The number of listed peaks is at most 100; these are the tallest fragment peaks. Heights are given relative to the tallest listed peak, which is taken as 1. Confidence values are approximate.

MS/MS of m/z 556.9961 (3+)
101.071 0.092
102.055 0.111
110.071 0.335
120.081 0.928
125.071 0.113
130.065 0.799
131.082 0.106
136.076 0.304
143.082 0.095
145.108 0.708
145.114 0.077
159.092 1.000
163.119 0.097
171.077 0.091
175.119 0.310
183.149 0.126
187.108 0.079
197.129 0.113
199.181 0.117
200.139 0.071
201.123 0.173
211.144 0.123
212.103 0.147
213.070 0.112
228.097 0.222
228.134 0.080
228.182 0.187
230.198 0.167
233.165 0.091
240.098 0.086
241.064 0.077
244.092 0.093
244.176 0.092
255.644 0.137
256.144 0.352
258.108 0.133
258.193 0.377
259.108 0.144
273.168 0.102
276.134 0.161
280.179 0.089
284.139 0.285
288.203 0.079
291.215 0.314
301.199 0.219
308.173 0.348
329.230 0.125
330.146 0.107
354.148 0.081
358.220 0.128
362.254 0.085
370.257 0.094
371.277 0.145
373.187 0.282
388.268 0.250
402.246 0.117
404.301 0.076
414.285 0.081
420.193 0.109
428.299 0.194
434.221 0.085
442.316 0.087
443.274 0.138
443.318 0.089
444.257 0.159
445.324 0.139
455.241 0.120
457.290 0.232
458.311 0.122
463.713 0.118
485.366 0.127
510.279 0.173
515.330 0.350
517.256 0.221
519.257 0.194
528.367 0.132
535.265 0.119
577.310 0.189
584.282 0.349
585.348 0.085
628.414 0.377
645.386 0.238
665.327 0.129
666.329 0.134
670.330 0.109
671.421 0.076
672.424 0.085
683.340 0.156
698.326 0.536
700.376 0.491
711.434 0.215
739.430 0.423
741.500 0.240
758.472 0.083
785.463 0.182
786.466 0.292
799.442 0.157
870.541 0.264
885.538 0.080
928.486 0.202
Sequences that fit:
1. [iTRAQ4plex]-LAQQDVEILLNLR: 0.99
Calculated mass: 1667.9692 Da
Precursor mass error: -1.6 ppm
Intensity explained: 23%
From protein: RAD50-interacting protein 1 (Rint1, Q8BZ36)
Species: Mus musculus
Order not fixed by the main ion series: none
Annotated peaks:
- 101.071: imm(Q)
- 102.055: imm(E)
- 145.108: tag ion
- 175.119: y1
- 230.198: a1
- 258.193: b1
- 288.203: y2
- 329.230: b2
- 402.246: y3
- 457.290: b3
- 515.330: y4
- 585.348: b4
- 628.414: y5
- 700.376: b5
- 741.500: y6
- 799.442: b6
- 870.541: y7
- 928.486: b7

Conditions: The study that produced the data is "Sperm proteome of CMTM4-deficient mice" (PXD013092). Taxon: Mus musculus. Digestion enzyme: trypsin. Recorded on Q Exactive.